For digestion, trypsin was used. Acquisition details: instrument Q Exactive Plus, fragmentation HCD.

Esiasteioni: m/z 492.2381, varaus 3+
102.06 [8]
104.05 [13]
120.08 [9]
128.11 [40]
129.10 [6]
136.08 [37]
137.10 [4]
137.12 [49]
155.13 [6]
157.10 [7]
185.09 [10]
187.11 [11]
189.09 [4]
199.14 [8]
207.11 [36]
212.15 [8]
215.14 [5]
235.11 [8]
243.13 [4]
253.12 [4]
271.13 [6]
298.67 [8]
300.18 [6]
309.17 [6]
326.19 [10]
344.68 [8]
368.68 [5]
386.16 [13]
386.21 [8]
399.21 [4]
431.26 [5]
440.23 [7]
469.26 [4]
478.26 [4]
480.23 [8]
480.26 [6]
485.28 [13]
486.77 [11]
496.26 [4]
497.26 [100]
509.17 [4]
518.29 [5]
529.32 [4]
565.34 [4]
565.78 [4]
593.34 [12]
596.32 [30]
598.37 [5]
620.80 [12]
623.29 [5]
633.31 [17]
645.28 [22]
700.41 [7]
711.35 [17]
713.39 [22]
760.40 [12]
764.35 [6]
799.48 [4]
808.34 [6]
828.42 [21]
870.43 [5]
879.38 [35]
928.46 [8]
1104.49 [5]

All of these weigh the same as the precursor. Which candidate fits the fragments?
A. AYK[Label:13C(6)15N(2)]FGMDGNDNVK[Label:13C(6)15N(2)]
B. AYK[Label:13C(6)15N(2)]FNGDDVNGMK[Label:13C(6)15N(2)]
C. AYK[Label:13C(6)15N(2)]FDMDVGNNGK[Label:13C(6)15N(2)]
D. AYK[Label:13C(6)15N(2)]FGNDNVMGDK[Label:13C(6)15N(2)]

C, which is AYK[Label:13C(6)15N(2)]FDMDVGNNGK[Label:13C(6)15N(2)].

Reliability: confident
Ions assigned: [(155.13, "y1"), (212.15, "y2"), (326.19, "y3"), (440.23, "y4"), (497.26, "y5"), (596.32, "y6"), (298.67, "y6++"), (711.35, "y7"), (1104.49, "y10"), (620.80, "y11++"), (235.11, "b2"), (518.29, "b4"), (633.31, "b5"), (764.35, "b6"), (879.38, "b7"), (137.12, "y1-H2O"), (309.17, "y3-NH3"), (480.23, "y5-NH3"), (207.11, "a2"), (129.10, "VG-CO internal"), (157.10, "VG internal"), (300.18, "YK[Label:13C(6)15N(2)] internal"), (399.21, "K[Label:13C(6)15N(2)]FD internal"), (509.17, "FDMD internal"), (104.05, "imm. M"), (120.08, "imm. F"), (136.08, "imm. Y")]